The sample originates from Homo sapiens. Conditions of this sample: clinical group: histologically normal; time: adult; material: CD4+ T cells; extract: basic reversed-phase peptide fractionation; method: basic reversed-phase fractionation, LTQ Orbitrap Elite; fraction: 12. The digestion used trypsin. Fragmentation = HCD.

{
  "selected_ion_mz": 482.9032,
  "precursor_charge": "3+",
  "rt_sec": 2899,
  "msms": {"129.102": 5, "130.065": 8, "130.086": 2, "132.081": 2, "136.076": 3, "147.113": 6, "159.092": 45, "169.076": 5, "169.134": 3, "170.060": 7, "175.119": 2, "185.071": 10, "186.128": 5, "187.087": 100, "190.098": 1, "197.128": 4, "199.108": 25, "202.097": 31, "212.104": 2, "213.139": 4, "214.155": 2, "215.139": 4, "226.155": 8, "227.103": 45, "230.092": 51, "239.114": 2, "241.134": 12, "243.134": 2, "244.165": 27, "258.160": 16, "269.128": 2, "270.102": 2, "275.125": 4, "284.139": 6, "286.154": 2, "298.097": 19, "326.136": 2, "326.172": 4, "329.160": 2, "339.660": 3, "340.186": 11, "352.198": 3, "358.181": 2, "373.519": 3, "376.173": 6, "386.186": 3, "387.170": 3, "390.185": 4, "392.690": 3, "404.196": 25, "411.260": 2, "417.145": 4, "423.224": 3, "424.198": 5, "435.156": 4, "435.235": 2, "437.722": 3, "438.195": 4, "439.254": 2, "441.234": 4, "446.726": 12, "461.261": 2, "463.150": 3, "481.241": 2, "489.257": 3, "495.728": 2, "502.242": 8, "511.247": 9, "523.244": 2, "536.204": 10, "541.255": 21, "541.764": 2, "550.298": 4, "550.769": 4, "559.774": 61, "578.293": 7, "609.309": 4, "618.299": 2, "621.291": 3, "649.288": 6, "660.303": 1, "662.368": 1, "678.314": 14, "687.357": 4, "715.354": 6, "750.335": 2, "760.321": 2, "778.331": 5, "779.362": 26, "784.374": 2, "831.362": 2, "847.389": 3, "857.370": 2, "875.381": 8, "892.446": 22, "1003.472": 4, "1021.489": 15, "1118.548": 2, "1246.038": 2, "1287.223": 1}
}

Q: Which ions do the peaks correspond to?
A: 147.113 -> y1 +K | 244.165 -> y2 +P | 404.196 -> y3 +C(cam) | 541.255 -> y4 +H | 678.314 -> y5 +H | 339.660 -> y5(2+) | 779.362 -> y6 +T | 390.185 -> y6(2+) | 892.446 -> y7 +I | 446.726 -> y7(2+) | 1021.489 -> y8 +E | 511.247 -> y8(2+) | 1118.548 -> y9 +P | 559.774 -> y9(2+) | 373.519 -> y9(3+) | 609.309 -> y10(2+) +V | 230.092 -> b1 +(carb)-W | 329.160 -> b2 +V | 129.102 -> y1-H2O | 130.086 -> y1-NH3 | 226.155 -> y2-H2O | 386.186 -> y3-H2O | 387.170 -> y3-NH3 | 523.244 -> y4-H2O | 437.722 -> y7-H2O(2+) | 1003.472 -> y8-H2O | 502.242 -> y8-H2O(2+) | 550.769 -> y9-H2O(2+) | 202.097 -> a1 | 169.134 -> internal VP-CO | 197.128 -> internal VP | 199.108 -> internal PE-CO | 215.139 -> internal IT | 227.103 -> internal PE | 239.114 -> internal TH | 243.134 -> internal EI | 270.102 -> internal HC(cam)-CO | 275.125 -> internal HH | 298.097 -> internal HC(cam) | 326.172 -> internal VPE | 340.186 -> internal PEI | 352.198 -> internal ITH | 376.173 -> internal THH | 435.156 -> internal HHC(cam) | 439.254 -> internal VPEI | 441.234 -> internal PEIT | 481.241 -> internal EITH | 489.257 -> internal ITHH | 536.204 -> internal THHC(cam) | 578.293 -> internal PEITH | 715.354 -> internal PEITHH | 159.092 -> W immonium

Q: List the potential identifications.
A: (carb)-WVPEITHHC(cam)PK
Reliability: 0.99
Other candidates: -